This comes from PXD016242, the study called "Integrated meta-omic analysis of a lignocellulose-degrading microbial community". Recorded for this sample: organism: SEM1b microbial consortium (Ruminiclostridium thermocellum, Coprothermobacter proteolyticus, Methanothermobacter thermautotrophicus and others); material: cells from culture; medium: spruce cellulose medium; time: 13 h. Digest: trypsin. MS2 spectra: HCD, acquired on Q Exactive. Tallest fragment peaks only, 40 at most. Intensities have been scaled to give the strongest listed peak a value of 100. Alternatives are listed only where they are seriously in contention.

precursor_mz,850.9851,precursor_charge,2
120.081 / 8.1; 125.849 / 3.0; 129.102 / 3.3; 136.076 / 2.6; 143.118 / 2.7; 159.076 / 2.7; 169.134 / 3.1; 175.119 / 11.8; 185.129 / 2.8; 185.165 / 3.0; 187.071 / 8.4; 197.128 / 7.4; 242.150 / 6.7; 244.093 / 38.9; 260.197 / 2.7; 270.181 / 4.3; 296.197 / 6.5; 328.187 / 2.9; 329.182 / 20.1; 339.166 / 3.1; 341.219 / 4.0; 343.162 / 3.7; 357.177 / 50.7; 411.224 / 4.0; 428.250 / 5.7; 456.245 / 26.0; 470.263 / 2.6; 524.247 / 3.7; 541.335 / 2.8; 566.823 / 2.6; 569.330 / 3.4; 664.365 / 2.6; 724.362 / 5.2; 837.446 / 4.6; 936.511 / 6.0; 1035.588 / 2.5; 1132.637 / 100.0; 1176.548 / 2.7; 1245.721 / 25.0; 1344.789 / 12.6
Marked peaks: {"175.119": "y1 +R", "524.247": "y4 +YAD", "724.362": "y6 +TV", "837.446": "y7 +I", "936.511": "y8 +V", "1035.588": "y9 +V", "1132.637": "y10 +P", "566.823": "y10^2", "1245.721": "y11 +I", "1344.789": "y12 +V", "187.071": "b2 +DA", "244.093": "b3 +G", "357.177": "b4 +L", "456.245": "b5 +V", "569.330": "b6 +I", "339.166": "b4-H2O", "159.076": "a2", "329.182": "a4", "428.250": "a5", "541.335": "a6", "169.134": "internal PV-CO", "197.128": "internal PV", "242.150": "internal AGL", "270.181": "internal GLV", "296.197": "internal PVV", "341.219": "internal AGLV", "136.076": "Y immonium"}
First choice: DAGLVIPVVITVYADR, firm
Mods: none; Calculated mass: 1699.9509 Da; Mass error: +2.8 ppm; Share of listed intensity explained: 89%; Bonds covered: 11 of 15; Protein match: Large ribosomal subunit protein uL11 (rplK, A3DIZ0); Residues: 49-64; Organism: Acetivibrio thermocellus; Measured neutral mass: 1699.956 Da; Residues whose order the peaks leave open: D1-A2, T11-V12, Y13-D15